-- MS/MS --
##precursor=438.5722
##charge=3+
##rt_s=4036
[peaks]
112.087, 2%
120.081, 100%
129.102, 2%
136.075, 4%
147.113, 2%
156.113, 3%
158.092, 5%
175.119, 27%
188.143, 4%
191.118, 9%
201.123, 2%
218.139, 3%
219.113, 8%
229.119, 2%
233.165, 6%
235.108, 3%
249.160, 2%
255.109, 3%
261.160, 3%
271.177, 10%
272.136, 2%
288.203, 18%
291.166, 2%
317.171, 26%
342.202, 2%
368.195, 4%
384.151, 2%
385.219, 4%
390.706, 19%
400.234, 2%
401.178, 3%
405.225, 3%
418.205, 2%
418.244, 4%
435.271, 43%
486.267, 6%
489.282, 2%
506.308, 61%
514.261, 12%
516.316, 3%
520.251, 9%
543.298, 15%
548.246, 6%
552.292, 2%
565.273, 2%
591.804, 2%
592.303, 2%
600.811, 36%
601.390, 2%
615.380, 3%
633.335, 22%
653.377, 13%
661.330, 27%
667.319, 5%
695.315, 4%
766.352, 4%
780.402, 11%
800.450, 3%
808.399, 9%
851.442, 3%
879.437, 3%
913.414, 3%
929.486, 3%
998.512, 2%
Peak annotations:
  112.087 imm. R-NH3
  120.081 imm. F
  158.092 y1-NH3
  175.119 y1
  191.118 internal FA-CO
  201.123 a2
  218.139 y3++
  219.113 internal FA
  229.119 b2
  233.165 internal FL-CO
  261.160 internal FL
  271.177 y2-NH3
  272.136 internal DR
  288.203 y2
  368.195 b3-NH3
  385.219 b3
  401.178 internal DRE
  418.244 y3-NH3
  435.271 y3
  486.267 a4
  489.282 y4-NH3
  506.308 y4
  514.261 b4
  543.298 y8++
  548.246 internal DREF
  591.804 y9-H2O++
  592.303 y9-NH3++
  600.811 y9++
  633.335 a5
  653.377 y5
  661.330 b5
  780.402 a6
  800.450 y6
  808.399 b6
  851.442 a7
  879.437 b7
  929.486 y7
First choice: IDREFFAFLR
How sure: 0.99
Modified residues: none; Formula: C63H92N16O15; Monoisotopic mass: 1312.6928 Da; Precursor mass error: +1.5 ppm; Share of listed intensity explained: 80%; Backbone bonds with an ion: 9 of 9; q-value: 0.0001; Source protein: Phosphoglycerate mutase (GQ588_08400, A0A857DIU6); Protein's organism: Dehalobacter restrictus

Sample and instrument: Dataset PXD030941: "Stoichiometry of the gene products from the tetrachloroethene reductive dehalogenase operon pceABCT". This sample is of Dehalobacter restrictus origin. Digestion of the proteins employed trypsin. Spectra were acquired by HCD fragmentation; the instrument was Orbitrap Exploris 480.